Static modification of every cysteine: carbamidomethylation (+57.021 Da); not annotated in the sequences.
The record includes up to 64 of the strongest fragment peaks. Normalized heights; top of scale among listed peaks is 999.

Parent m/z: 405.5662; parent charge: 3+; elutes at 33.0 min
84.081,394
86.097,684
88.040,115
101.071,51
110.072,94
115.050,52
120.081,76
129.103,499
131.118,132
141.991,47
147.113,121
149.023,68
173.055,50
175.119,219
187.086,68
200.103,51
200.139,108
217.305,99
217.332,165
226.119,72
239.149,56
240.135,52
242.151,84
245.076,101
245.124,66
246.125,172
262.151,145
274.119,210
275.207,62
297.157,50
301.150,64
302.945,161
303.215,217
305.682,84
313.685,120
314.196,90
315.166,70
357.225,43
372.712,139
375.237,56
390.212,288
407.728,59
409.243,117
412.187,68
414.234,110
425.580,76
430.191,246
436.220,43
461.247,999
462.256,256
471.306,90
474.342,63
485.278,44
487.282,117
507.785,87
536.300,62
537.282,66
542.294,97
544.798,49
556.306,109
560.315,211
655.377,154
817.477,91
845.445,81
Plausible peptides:
- LQKADVVAQSR (0.99)
Bonds covered: 8 of 10
Observed mass: 1213.677 Da
Explained peaks: 175.119 (y1 +R); 262.151 (y2 +S); 390.212 (y3 +Q); 461.247 (y4 +A); 560.315 (y5 +V); 845.445 (y8 +ADV); 487.282 (y9++ +K); 242.151 (b2 +LQ); 556.306 (b5 +KAD); 655.377 (b6 +V); 245.124 (y2-NH3); 315.166 (internal KAD); 414.234 (internal KADV); 84.081 (immonium K-NH3); 86.097 (immonium L/I); 88.040 (immonium D); 101.071 (immonium Q)

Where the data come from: The sample was taken from Homo sapiens. The sample: strain: HEK293; material: cells; extract: FLAG immunoprecipitation. Proteins were cut into peptides with trypsin. The instrument was Q Exactive HF, and the fragmentation method was HCD.